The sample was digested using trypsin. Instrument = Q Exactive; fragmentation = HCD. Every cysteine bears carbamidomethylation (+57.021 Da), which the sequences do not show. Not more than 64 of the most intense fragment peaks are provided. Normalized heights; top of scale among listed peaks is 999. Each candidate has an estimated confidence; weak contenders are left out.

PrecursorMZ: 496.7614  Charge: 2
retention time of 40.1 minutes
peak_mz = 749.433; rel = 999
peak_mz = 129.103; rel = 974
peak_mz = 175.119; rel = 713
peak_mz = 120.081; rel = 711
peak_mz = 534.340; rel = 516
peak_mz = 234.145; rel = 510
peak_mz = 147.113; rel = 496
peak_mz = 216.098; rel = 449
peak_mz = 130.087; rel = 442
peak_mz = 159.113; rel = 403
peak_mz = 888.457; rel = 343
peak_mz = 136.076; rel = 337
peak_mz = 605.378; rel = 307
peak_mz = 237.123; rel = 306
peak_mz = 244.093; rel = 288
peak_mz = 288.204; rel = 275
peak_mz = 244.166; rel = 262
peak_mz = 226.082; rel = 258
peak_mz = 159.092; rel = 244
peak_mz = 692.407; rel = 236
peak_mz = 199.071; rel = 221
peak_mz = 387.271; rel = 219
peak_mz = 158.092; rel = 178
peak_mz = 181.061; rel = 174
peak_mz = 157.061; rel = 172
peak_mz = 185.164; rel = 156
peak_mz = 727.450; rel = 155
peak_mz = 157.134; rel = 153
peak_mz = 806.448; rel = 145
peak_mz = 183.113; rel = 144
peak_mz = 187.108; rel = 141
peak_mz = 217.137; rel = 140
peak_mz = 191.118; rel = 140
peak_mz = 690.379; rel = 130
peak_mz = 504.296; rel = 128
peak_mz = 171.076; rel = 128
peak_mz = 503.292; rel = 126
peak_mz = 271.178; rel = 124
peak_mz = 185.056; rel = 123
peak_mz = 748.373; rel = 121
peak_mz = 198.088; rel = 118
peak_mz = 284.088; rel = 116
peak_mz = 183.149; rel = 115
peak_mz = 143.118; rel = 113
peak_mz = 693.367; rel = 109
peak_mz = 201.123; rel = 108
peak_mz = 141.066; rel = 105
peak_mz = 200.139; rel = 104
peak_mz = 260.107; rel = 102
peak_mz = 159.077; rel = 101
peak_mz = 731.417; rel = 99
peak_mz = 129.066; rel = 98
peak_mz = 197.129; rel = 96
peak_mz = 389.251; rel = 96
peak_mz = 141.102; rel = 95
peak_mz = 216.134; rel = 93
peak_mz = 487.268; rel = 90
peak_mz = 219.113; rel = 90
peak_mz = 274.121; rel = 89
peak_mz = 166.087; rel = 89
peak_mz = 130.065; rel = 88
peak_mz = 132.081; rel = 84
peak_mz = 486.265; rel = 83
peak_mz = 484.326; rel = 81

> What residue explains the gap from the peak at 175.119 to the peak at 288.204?
The two peaks differ by 113.085; this matches leucine or isoleucine (L/I), residue mass 113.084.

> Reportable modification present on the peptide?
The answer is no.

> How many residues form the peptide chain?
9 residues.

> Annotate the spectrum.
y1 +R: 175.12
y2 +I: 288.20
y3 +V: 387.27
y4 +F: 534.34
y5 +A: 605.38
y6 +S: 692.41
y7 +G: 749.43
b2 +NE: 244.09
y1-NH3: 158.09
y2-NH3: 271.18
y7-H2O: 731.42
b2-H2O: 226.08
b3-NH3: 284.09
a2: 216.10
immonium F: 120.08

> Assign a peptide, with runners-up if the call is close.
NEGSAFVIR (99%)

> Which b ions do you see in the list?
b2.